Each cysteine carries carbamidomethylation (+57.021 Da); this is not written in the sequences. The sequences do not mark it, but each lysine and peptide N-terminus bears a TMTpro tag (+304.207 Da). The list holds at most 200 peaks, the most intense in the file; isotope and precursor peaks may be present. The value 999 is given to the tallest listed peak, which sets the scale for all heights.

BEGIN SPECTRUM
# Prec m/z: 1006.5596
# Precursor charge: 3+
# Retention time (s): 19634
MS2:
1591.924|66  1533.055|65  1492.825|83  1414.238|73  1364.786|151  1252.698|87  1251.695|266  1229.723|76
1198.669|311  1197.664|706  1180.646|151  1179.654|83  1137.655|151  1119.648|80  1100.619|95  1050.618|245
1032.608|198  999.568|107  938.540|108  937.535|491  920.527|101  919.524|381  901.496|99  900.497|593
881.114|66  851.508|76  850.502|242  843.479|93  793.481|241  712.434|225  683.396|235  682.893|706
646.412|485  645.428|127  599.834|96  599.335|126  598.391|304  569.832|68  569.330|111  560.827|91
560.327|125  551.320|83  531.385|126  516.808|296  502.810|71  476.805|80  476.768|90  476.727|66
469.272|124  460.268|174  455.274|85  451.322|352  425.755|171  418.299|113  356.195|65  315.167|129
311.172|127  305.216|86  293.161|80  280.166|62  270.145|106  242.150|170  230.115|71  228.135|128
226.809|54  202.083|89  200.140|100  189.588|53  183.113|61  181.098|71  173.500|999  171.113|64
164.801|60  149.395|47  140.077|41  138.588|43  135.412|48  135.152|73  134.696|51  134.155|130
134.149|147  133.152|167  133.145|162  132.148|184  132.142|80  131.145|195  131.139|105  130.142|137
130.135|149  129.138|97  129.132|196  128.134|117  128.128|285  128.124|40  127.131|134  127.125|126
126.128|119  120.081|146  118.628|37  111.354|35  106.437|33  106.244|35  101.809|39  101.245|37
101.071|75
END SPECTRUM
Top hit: LLDFGSLSNLQVTQPTVGMNFK
Posterior probability: 0.99
Could also be: none found
Chemical formula: C124[13C]14H223N29[15N]4O39S | Calculated monoisotopic mass: 3016.6553 Da | Intensity explained: 67% | Cleavages seen: 19 of 21 | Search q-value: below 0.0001 | From protein: Small ribosomal subunit protein eS17 (Rps17, P63276) | Protein positions: 108-129 | Order not shown by the fragments: V12-Q14
Ion assignments:
101.071 → imm. Q
120.081 → imm. F
126.128 → reporter
127.125 → reporter
127.131 → reporter
128.124 → reporter
128.128 → reporter
128.134 → reporter
129.132 → reporter
129.138 → reporter
130.135 → reporter
130.142 → reporter
131.139 → reporter
131.145 → reporter
132.142 → reporter
132.148 → reporter
133.145 → reporter
133.152 → reporter
134.149 → reporter
134.155 → reporter
135.152 → reporter
200.140 → internal NL-CO
202.083 → internal SN
228.135 → internal NL
230.115 → internal TQ
242.150 → internal LQ
305.216 → tag ion
315.167 → internal LSN
356.195 → internal NLQ
418.299 → b1
451.322 → y1
531.385 → b2
598.391 → y2
599.335 → y8++
599.834 → y8++ 13C
646.412 → b3
712.434 → y3
793.481 → b4
843.479 → y4
850.502 → b5
851.508 → b5 13C
900.497 → y5
901.496 → y5 13C
919.524 → b6-H2O
920.527 → b6-H2O 13C
937.535 → b6
938.540 → b6 13C
999.568 → y6
1032.608 → b7-H2O
1050.618 → b7
1100.619 → y7
1119.648 → b8-H2O
1137.655 → b8
1179.654 → y8-H2O
1180.646 → y8-NH3
1197.664 → y8
1198.669 → y8 13C
1251.695 → b9
1252.698 → b9 13C
1364.786 → b10
1492.825 → b11

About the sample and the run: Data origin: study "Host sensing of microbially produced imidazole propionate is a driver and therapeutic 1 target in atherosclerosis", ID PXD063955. organism=Mus musculus. The peptides come from proteins digested with trypsin. The instrument in this experiment was Orbitrap Fusion; ions were fragmented by HCD.